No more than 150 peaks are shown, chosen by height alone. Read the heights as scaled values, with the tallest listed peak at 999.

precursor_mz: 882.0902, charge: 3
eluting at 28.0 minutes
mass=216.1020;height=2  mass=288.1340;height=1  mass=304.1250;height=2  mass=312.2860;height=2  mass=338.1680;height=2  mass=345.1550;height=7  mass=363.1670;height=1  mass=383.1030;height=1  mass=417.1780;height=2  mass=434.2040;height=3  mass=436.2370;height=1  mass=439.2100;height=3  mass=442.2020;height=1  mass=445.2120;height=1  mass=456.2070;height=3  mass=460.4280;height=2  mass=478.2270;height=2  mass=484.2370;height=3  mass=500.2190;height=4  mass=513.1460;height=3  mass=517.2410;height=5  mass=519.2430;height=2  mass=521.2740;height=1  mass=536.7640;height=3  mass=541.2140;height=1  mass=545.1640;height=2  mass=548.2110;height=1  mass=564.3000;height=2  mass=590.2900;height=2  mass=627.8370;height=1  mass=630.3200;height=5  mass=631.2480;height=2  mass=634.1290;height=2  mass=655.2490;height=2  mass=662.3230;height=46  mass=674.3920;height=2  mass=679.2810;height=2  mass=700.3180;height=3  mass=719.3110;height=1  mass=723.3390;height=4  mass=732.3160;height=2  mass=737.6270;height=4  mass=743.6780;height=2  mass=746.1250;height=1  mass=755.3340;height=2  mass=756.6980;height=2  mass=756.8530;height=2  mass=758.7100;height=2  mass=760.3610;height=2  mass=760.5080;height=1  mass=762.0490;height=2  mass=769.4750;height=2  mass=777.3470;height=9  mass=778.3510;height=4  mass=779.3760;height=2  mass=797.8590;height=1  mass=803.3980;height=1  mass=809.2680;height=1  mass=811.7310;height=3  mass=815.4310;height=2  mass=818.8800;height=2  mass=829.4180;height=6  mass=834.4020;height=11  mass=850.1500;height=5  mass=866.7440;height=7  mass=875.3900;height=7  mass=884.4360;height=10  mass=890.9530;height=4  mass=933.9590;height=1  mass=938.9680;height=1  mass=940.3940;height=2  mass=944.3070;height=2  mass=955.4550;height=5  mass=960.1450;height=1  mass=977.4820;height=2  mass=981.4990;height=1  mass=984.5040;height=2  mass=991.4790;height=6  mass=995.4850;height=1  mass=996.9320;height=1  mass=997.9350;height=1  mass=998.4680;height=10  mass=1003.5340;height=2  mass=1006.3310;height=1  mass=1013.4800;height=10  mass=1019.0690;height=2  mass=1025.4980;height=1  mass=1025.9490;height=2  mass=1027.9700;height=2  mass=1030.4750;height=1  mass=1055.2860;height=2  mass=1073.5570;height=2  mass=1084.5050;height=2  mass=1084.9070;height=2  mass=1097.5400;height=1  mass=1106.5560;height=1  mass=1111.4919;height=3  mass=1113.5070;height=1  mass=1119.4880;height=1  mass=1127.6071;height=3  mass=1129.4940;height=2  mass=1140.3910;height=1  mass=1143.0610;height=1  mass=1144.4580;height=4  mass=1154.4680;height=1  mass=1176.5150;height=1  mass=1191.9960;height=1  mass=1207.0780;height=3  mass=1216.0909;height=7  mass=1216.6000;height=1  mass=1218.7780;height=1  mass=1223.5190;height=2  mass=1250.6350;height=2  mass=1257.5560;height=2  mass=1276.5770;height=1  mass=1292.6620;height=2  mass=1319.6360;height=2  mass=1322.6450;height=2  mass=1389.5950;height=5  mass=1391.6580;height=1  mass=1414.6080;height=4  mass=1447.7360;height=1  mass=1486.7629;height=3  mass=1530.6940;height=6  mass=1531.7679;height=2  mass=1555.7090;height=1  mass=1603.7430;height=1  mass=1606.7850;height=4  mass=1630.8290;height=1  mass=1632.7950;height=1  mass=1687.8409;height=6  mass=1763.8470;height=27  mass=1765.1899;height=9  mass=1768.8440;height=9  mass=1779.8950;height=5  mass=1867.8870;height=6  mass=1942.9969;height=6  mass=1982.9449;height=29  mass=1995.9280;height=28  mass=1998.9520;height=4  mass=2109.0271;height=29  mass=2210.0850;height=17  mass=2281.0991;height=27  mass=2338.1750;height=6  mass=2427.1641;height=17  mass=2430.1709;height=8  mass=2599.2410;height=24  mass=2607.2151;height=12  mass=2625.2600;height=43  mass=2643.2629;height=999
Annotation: 2281.10 (y20), 2427.16 (y21-NH3), 2210.09 (y19), 834.40 (b15++), 955.46 (b17++), 723.34 (b6), 434.20 (b8++), 977.48 (y8), 1030.48 (b9), 1025.50 (y18++), 1391.66 (b12-H2O)
Putative IDs:
1) VTYAC[Carbamidomethyl]KSGYLLH[Oxidation]GSNEITC[Carbamidomethyl]NRGK	0.30
Measured neutral mass: 2643.249 Da

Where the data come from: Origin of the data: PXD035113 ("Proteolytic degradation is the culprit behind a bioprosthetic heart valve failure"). Species sampled: Homo sapiens. enzyme=trypsin. The instrument was maXis.